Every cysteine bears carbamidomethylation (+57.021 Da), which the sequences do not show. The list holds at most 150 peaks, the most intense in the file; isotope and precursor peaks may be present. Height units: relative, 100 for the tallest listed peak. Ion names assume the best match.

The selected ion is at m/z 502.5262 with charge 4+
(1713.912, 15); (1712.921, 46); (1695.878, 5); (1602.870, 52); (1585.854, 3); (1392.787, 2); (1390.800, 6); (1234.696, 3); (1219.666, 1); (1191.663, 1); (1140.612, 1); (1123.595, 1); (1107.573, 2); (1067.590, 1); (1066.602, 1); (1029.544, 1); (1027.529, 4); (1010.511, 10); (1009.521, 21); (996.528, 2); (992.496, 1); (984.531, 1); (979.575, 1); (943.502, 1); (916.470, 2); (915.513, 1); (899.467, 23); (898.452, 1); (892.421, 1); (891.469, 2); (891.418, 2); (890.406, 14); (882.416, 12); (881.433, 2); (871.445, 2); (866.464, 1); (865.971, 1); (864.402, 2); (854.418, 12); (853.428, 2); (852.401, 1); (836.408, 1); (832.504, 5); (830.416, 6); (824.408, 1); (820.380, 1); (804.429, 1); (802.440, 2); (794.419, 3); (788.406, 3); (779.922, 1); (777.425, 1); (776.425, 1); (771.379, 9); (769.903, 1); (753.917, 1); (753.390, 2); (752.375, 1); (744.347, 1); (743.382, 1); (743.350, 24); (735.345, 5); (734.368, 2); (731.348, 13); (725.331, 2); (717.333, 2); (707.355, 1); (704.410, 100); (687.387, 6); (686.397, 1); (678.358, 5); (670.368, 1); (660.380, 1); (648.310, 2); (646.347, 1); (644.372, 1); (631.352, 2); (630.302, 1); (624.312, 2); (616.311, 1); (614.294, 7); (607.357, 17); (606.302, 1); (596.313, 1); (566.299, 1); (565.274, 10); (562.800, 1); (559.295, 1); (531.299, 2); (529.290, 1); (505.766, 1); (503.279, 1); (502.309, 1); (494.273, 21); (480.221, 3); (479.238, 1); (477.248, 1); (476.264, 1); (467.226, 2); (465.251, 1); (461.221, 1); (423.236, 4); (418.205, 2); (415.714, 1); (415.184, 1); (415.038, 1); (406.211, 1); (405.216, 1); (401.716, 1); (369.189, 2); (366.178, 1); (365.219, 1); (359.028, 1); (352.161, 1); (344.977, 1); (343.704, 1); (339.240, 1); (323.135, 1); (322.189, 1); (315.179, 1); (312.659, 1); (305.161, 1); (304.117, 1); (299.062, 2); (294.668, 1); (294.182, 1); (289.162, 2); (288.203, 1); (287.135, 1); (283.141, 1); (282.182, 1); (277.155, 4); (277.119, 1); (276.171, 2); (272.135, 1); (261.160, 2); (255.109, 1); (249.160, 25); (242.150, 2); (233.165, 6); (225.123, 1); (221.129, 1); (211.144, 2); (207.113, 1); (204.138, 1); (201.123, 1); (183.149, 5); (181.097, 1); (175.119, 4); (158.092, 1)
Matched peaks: y1-NH3 (158.092), y1 (175.119), internal PL-CO (183.149), internal PL (211.144), internal IQ (242.150), a2 (249.160), internal DR (272.135), internal FK (276.171), b2 (277.155), internal PLA (282.182), y2-NH3 (305.161), y2 (322.189), internal KPL (339.240), y6-H2O++ (343.704), internal PDR (369.189), b3 (405.216), y3-NH3 (406.211), y3 (423.236), y4-H2O (476.264), y4-NH3 (477.248), y4 (494.273), y5 (607.357), internal PDRPAS (624.312), y6-H2O (686.397), y6-NH3 (687.387), y6 (704.410), y7 (832.504), b7-NH3 (853.428), y15++ (865.971), y8 (979.575), b9-H2O (1010.511), y9 (1066.602), y11 (1234.696), y12 (1390.800), y14-NH3 (1585.854), y14 (1602.870), y15-H2O (1712.921), y15-H2O 13C (1713.912)
Candidate: YIQPDRPASFKPLATFR (confidence 99%)
Modifications: none | Formula: C94H143N25O24 | Monoisotopic mass: 2006.0738 Da | Error: +1.0 ppm | Intensity explained: 56% | Bonds covered: 13 of 16 | Source protein: Protein FAM154B (g.17427, A0A1B6FNK7) | Order taken from the database: Y1-I2, P4-D5, P7-A8

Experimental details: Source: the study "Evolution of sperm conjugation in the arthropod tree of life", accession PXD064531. Experimental condition: organism: Cuerna striata; material: spermatostyles (pooled from several males); extract: SDS-PAGE gel slice, in-gel tryptic digest; fraction: gel slice 4. Proteins were proteolysed with trypsin. MS/MS acquired on Orbitrap Fusion Lumos.